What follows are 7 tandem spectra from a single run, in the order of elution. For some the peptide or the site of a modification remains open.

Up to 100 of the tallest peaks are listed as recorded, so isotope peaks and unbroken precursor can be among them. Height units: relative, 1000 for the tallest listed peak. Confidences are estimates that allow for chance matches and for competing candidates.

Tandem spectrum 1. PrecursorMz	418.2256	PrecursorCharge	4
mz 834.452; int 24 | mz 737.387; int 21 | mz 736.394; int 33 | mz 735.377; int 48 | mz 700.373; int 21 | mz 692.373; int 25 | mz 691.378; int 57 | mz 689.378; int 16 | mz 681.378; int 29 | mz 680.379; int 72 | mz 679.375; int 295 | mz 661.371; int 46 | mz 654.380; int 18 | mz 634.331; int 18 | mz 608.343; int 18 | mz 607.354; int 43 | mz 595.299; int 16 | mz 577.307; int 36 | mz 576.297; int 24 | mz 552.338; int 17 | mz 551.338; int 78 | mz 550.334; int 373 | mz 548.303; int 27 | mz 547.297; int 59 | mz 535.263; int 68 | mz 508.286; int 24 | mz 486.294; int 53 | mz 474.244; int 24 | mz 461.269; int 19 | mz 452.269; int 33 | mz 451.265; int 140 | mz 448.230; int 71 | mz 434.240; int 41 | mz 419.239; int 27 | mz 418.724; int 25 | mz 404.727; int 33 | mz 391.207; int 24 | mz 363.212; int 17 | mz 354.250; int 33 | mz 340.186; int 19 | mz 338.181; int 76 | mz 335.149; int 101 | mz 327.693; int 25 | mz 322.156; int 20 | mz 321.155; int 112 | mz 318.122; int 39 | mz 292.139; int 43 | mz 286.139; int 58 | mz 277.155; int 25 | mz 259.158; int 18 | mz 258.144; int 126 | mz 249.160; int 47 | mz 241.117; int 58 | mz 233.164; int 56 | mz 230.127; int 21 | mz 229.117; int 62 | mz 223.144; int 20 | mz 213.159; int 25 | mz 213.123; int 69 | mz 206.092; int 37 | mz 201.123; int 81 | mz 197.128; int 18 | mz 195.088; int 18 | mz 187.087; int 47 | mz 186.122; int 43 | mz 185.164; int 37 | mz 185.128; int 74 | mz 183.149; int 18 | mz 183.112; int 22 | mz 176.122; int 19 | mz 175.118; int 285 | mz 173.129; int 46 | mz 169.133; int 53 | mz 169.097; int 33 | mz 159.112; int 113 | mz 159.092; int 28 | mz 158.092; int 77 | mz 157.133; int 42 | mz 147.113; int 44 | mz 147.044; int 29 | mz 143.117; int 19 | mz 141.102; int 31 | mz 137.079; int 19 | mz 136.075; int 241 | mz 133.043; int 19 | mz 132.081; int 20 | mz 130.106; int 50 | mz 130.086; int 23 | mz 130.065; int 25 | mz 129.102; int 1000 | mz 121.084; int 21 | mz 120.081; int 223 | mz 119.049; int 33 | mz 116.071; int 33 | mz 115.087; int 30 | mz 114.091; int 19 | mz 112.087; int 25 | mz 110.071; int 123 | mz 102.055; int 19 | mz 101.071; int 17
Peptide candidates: {"YGKPVPGHVTVSIC[+57.0215]R": "99%"}
PTMs: carbamidomethylation on C14
Cleavages seen: 7 of 14
Marked peaks: 175.118 -> y1, 335.149 -> y2, 448.230 -> y3, 535.263 -> y4, 634.331 -> y5, 735.377 -> y6, 834.452 -> y7, 158.092 -> y1-NH3, 318.122 -> y2-NH3, 110.071 -> immonium H, 112.087 -> immonium R-NH3, 133.043 -> immonium C(cam), 136.075 -> immonium Y, 137.079 -> immonium Y iso1, 176.122 -> y1 iso1

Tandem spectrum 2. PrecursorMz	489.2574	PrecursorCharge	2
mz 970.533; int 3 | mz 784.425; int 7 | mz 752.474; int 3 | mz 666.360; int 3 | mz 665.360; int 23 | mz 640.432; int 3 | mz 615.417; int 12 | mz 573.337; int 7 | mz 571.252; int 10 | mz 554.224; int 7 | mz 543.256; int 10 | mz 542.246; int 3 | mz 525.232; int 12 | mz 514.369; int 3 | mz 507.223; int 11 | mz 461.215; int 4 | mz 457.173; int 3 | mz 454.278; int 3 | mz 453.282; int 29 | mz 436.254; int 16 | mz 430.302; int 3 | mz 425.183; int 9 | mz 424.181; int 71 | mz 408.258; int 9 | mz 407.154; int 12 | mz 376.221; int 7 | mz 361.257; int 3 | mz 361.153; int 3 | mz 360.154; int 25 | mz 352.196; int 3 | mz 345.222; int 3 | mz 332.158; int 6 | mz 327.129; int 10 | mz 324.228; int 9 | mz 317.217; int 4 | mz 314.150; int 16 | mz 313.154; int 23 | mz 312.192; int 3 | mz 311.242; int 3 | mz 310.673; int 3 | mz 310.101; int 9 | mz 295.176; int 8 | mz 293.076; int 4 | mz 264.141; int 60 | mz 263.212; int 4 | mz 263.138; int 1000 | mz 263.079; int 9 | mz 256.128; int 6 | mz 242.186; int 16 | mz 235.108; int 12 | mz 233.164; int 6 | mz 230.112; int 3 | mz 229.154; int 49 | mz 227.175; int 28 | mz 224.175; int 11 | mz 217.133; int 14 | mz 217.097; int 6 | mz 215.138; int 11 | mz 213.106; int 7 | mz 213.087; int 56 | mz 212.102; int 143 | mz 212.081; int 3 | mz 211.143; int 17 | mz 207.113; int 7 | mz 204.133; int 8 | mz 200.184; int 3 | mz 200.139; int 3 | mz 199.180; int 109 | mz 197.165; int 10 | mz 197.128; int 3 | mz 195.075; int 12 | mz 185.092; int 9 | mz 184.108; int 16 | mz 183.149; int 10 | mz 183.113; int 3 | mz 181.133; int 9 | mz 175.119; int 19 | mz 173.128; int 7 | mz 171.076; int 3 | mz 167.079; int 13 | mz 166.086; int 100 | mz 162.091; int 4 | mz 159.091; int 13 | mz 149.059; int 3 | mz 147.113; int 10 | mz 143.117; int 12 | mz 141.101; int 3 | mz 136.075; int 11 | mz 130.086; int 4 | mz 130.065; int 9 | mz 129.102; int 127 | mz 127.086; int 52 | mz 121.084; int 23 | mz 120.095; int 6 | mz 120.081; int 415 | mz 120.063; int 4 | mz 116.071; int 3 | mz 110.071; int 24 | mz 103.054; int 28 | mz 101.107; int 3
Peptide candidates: {"KIPNPDFF": "75%"}
Marked peaks: 166.086 -> y1, 313.154 -> y2, 525.232 -> y4, 242.186 -> b2, 453.282 -> b4, 665.360 -> b6, 507.223 -> y4-H2O, 224.175 -> b2-H2O, 436.254 -> b4-NH3, 101.107 -> a1, 311.242 -> a3, 327.129 -> internal-NPD, 360.154 -> internal-PDF, 424.181 -> internal-PNPD, 571.252 -> internal-PNPDF, 120.081 -> immonium F, 121.084 -> immonium F iso1, 425.183 -> internal-PNPD iso1, 666.360 -> b6 iso1

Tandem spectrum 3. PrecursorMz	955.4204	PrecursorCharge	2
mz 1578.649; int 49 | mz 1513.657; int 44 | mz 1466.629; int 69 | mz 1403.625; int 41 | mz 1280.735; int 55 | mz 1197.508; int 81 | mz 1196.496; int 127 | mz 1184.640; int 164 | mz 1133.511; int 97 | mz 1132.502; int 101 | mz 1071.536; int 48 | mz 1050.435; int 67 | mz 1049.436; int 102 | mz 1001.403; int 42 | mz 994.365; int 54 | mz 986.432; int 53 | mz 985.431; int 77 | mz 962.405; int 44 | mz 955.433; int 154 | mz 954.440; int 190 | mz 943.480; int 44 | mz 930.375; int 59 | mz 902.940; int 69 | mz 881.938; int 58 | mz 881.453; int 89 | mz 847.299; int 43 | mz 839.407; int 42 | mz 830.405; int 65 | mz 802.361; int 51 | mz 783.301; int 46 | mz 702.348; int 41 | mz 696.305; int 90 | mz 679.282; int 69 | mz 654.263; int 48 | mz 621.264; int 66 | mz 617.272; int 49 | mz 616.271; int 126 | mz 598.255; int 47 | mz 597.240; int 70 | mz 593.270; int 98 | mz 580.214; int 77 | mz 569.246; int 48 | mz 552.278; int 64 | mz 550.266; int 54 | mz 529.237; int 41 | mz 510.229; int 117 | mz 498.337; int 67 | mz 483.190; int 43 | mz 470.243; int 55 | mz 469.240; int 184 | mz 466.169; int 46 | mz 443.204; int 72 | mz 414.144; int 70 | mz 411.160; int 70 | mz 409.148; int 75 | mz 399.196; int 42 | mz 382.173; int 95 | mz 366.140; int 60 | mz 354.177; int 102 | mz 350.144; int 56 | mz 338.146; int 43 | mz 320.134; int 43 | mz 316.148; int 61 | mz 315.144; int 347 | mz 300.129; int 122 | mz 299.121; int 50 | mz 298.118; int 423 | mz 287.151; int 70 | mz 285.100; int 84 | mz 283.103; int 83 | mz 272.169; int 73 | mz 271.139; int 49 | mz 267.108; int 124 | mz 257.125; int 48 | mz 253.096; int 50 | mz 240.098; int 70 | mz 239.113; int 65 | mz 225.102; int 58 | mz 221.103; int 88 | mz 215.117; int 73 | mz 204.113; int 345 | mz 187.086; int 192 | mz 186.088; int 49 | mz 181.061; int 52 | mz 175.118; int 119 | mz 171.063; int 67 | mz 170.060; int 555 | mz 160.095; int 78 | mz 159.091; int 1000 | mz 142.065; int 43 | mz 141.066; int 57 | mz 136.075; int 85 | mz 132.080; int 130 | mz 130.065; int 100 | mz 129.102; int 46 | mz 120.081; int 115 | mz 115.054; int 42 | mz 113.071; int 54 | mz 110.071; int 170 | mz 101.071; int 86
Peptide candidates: {"WQEGNVFSC[+57.0215]SVM[+15.9949]HEAL": "90%"}
PTMs: carbamidomethylation on C9 and oxidation on M12
Cleavages seen: 9 of 15
Marked peaks: 469.240 -> y4, 616.271 -> y5, 802.361 -> y7, 962.405 -> y8, 1049.436 -> y9, 1196.496 -> y10, 1466.629 -> y13, 315.144 -> b2, 1578.649 -> b13, 552.278 -> y5-CH4SO, 598.255 -> y5-H2O, 985.431 -> y9-CH4SO, 1132.502 -> y10-CH4SO, 298.118 -> b2-NH3, 483.190 -> b4-H2O, 597.240 -> b5-H2O, 696.305 -> b6-H2O, 287.151 -> a2, 271.139 -> internal-GNV, 320.134 -> internal-HEA-H2O, 338.146 -> internal-HEA, 414.144 -> internal-M[+15.9949]HE, 101.071 -> immonium Q, 110.071 -> immonium H, 120.081 -> immonium F, 159.091 -> immonium W, 160.095 -> immonium W iso1, 299.121 -> b2-NH3 iso1, 316.148 -> b2 iso1, 470.243 -> y4 iso1, 617.272 -> y5 iso1, 986.432 -> y9-CH4SO iso1, 1050.435 -> y9 iso1, 1133.511 -> y10-CH4SO iso1, 1197.508 -> y10 iso1

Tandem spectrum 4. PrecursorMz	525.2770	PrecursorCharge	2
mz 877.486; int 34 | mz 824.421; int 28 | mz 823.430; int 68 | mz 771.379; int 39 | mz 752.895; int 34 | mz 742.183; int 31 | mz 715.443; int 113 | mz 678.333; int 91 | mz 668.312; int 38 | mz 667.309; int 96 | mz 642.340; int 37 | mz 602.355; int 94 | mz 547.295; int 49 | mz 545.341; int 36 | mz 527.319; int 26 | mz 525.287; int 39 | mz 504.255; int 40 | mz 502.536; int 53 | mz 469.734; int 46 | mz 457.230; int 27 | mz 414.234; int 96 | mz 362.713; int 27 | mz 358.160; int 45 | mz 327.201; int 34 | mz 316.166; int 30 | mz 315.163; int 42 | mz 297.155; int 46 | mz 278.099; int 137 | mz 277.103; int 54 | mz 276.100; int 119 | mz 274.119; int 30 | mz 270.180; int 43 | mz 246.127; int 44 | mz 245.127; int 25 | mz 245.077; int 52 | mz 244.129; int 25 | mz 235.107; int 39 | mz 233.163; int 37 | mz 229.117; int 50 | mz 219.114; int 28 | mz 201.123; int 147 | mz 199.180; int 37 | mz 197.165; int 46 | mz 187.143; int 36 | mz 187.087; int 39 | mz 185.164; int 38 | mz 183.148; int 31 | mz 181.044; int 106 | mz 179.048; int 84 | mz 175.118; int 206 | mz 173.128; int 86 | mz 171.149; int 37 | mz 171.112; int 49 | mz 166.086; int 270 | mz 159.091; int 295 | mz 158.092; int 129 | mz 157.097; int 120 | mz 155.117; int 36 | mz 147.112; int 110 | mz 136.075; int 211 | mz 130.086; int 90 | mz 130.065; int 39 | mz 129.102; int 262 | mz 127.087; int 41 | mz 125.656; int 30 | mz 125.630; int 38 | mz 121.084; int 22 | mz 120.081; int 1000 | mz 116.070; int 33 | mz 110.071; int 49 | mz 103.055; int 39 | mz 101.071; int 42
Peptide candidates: {"DKAVIDEIF": "85%"}
PTMs: none
Cleavages seen: 7 of 8
Marked peaks: 166.086 -> y1, 244.129 -> b2, 315.163 -> b3, 414.234 -> b4, 527.319 -> b5, 642.340 -> b6, 771.379 -> b7, 297.155 -> b3-H2O, 358.160 -> internal-IDE, 457.230 -> internal-VIDE, 120.081 -> immonium F, 121.084 -> immonium F iso1

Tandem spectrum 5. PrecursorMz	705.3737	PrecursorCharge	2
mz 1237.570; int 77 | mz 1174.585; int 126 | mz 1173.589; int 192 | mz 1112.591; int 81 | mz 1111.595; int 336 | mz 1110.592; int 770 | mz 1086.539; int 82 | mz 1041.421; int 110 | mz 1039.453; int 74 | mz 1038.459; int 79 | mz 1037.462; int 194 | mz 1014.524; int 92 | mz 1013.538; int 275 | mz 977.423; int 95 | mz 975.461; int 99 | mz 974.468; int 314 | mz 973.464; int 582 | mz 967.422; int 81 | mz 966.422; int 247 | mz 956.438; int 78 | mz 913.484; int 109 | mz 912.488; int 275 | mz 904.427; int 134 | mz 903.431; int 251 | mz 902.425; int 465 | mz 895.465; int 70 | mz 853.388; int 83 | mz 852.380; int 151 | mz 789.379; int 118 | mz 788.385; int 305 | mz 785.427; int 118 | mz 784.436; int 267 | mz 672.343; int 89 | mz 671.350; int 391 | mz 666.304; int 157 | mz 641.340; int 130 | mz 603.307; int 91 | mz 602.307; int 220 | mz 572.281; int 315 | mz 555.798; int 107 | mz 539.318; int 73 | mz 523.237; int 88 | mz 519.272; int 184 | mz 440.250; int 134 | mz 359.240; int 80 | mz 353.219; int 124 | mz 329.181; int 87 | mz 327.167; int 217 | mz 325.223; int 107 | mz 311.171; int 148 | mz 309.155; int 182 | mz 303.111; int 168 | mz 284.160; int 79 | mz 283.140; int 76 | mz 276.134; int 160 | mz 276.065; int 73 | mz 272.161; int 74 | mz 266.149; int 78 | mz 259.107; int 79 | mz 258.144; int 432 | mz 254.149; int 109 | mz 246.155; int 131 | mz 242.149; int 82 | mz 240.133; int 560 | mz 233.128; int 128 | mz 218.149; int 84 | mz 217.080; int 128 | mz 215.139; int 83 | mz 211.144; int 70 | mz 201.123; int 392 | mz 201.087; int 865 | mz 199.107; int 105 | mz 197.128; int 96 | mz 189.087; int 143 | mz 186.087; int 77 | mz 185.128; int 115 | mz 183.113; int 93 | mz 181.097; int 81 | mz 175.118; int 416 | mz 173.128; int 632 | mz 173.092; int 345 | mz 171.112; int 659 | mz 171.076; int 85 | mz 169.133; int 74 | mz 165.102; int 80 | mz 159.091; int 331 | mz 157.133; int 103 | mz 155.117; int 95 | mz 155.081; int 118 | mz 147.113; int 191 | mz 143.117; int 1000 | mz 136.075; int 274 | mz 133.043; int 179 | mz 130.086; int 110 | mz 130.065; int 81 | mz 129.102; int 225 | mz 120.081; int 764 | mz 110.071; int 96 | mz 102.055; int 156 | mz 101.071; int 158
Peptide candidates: {"AEVPTQLVSYFR": "99%"}
PTMs: none
Cleavages seen: 8 of 11
Marked peaks: 175.118 -> y1, 572.281 -> y4, 671.350 -> y5, 784.436 -> y6, 912.488 -> y7, 1013.538 -> y8, 1110.592 -> y9, 555.798 -> y9^2, 201.087 -> b2, 895.465 -> y7-NH3, 173.092 -> a2, 272.161 -> a3, 309.155 -> internal-PTQ-H2O, 327.167 -> internal-PTQ, 440.250 -> internal-PTQL, 539.318 -> internal-PTQLV, 101.071 -> immonium Q, 102.055 -> immonium E, 120.081 -> immonium F, 136.075 -> immonium Y, 913.484 -> y7 iso1, 1111.595 -> y9 iso1, 1112.591 -> y9 iso2

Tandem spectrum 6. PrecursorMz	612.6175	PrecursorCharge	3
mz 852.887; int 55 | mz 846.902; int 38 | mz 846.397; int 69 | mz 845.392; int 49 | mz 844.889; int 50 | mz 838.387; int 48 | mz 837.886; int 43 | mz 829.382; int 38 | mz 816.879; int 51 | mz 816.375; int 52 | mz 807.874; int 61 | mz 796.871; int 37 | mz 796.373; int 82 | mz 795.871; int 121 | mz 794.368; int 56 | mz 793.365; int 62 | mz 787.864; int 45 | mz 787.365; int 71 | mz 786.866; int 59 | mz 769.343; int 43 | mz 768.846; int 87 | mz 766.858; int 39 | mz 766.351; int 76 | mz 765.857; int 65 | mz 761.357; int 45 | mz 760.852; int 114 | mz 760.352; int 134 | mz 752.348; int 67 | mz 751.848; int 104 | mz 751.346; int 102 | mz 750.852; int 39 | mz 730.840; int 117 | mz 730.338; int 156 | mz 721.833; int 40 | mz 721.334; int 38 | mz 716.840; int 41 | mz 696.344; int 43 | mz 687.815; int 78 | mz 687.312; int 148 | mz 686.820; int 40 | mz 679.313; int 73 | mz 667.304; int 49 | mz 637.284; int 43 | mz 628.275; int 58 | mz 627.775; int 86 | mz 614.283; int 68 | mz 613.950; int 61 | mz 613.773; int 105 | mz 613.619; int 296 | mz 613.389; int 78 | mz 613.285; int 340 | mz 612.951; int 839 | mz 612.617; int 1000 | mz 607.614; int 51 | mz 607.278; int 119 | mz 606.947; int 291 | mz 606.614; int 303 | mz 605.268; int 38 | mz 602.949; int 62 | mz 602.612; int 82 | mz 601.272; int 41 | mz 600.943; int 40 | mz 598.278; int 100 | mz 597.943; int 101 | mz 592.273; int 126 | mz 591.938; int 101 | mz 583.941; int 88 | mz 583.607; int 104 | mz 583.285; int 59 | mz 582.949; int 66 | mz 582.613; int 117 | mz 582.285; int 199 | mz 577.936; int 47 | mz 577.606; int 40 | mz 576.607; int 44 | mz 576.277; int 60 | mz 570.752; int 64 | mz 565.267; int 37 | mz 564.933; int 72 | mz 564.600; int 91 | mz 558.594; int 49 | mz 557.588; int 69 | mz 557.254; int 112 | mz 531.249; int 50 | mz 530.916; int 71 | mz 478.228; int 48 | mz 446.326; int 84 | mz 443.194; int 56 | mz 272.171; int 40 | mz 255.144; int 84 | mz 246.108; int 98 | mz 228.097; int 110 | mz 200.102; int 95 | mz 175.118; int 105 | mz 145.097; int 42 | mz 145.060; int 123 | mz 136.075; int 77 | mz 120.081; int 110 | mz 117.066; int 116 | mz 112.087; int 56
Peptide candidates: no peptide assigned

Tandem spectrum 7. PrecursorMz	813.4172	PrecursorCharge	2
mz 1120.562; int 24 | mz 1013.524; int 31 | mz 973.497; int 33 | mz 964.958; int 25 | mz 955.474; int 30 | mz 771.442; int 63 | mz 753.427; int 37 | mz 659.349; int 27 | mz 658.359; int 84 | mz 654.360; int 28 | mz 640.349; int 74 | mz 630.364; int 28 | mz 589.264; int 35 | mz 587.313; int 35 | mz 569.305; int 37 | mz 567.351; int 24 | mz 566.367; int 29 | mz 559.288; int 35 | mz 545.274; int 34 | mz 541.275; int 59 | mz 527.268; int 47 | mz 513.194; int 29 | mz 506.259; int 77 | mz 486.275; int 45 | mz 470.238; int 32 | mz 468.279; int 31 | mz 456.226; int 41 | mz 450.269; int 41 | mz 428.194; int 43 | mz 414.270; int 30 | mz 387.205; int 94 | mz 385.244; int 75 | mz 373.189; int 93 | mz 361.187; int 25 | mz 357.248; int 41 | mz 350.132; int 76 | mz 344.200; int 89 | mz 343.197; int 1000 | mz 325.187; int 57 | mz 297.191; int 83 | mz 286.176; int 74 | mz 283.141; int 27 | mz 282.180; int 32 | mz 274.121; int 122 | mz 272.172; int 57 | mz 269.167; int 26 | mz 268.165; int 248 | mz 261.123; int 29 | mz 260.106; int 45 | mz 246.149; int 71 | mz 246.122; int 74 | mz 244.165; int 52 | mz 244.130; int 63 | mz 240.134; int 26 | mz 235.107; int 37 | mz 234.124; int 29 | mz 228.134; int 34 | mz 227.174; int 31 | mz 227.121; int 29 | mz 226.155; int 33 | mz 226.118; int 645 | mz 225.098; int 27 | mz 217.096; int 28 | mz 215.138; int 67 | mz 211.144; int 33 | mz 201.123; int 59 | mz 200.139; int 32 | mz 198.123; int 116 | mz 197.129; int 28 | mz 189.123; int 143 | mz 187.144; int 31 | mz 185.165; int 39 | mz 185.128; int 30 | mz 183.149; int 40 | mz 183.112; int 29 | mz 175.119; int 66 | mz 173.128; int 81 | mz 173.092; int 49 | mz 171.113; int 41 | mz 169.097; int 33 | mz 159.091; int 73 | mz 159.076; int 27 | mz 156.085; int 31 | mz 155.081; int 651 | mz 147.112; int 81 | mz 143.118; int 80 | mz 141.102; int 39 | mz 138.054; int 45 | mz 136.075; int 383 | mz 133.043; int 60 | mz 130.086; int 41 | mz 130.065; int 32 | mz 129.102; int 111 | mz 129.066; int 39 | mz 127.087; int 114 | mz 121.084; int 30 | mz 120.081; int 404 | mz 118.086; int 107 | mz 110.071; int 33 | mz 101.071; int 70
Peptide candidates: {"ATLVC[+57.0215]LISDFYPGAV": "99%"}
PTMs: carbamidomethylation on C5
Cleavages seen: 11 of 14
Marked peaks: 118.086 -> y1, 189.123 -> y2, 343.197 -> y4, 506.259 -> y5, 173.092 -> b2, 286.176 -> b3, 385.244 -> b4, 545.274 -> b5, 658.359 -> b6, 771.442 -> b7, 973.497 -> b9, 1120.562 -> b10, 171.113 -> y2-H2O, 228.134 -> y3-H2O, 325.187 -> y4-H2O, 155.081 -> b2-H2O, 268.165 -> b3-H2O, 527.268 -> b5-H2O, 640.349 -> b6-H2O, 753.427 -> b7-H2O, 357.248 -> a4, 630.364 -> a6, 101.071 -> internal-GA-CO, 129.066 -> internal-GA, 173.128 -> internal-IS-CO, 183.112 -> internal-IS-H2O, 187.144 -> internal-TL-CO, 197.129 -> internal-TL-H2O, 201.123 -> internal-IS, 215.138 -> internal-TL, 226.118 -> internal-PGA, 227.174 -> internal-LI, 260.106 -> internal-VC[+57.0215], 261.123 -> internal-YP, 274.121 -> internal-C[+57.0215]L, 350.132 -> internal-SDF, 373.189 -> internal-LVC[+57.0215], 387.205 -> internal-C[+57.0215]LI, 486.275 -> internal-LVC[+57.0215]L, 513.194 -> internal-SDFY, 120.081 -> immonium F, 133.043 -> immonium C(cam), 136.075 -> immonium Y, 121.084 -> immonium F iso1, 156.085 -> b2-H2O iso1, 227.121 -> internal-PGA iso1, 269.167 -> b3-H2O iso1, 344.200 -> y4 iso1

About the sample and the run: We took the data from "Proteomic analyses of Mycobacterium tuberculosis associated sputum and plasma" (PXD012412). Species listed for the study: Mycobacterium tuberculosis and Homo sapiens. Proteolysis: trypsin. The instrument in this experiment was Q Exactive; ions were fragmented by HCD.